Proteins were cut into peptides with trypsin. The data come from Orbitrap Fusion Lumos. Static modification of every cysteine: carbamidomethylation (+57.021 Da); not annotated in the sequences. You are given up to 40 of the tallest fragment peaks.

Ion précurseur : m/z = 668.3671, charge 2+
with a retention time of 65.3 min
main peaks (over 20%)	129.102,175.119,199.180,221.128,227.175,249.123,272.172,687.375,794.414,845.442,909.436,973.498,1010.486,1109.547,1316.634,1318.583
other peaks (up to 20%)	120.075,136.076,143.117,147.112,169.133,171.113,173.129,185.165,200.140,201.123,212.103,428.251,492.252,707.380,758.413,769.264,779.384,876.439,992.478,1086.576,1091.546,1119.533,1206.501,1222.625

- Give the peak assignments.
  1010.49  y8
1109.55  y9
909.44  y7
794.41  y6
227.18  b2
199.18  a2
175.12  y1
136.08  imm. Y
707.38  y5
1222.63  y10
1091.55  y9-H2O
201.12  internal-VT
992.48  y8-H2O
173.13  internal-VT-CO

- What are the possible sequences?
  ILVTN[Deamidated]SYQQLR
Assignment confidence: confident